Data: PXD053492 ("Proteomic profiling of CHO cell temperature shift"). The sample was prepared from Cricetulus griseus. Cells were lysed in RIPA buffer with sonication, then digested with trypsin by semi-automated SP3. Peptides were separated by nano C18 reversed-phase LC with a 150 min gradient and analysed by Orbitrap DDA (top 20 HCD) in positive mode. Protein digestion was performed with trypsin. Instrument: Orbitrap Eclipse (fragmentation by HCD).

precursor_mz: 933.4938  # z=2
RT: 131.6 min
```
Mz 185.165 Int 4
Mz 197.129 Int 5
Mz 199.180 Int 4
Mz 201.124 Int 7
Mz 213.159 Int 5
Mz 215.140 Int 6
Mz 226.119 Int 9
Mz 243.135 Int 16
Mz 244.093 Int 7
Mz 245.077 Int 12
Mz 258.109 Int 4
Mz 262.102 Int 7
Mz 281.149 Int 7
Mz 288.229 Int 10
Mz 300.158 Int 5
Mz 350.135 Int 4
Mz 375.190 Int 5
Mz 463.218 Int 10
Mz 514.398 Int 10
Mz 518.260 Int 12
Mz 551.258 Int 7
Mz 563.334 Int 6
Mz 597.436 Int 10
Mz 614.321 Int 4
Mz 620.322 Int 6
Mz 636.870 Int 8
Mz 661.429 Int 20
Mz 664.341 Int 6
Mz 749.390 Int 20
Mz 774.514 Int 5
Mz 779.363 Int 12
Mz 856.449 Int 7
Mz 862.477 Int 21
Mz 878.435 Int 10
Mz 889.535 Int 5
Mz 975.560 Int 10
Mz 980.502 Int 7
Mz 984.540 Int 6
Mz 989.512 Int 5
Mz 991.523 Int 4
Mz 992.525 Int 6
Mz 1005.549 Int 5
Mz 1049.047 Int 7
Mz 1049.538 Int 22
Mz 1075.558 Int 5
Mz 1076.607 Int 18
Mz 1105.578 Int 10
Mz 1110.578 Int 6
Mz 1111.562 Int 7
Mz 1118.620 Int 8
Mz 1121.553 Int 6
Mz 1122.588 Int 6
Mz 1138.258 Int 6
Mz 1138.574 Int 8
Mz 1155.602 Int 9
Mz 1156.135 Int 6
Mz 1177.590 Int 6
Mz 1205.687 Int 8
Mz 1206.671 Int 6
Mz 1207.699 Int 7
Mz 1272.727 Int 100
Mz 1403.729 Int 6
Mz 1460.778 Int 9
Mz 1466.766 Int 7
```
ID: LEYGMPVTLIGEAVFAR (secure)
Modifications: none | Chemical formula: C86H136N20O24S | Monoisotopic mass: 1864.9757 Da | Mass error: -1.4 ppm | Cleavages seen: 9 of 16 | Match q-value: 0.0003 | Neutral mass: 1864.973 Da | Specificity: one end was not made by the enzyme | Order not fixed by the main ion series: L1-E2, P6-V7, G11-E12, A13-R17
Peaks accounted for: a2 (215.140) | b2 (243.135) | int(GEA) (258.109) | int(EYG) (350.135) | b4 (463.218) | y5 (563.334) | y12^2+ (636.870) | y7 (749.390) | y8 (862.477) | y9 (975.560) | y10 (1076.607) | y12 (1272.727) | y14 (1460.778)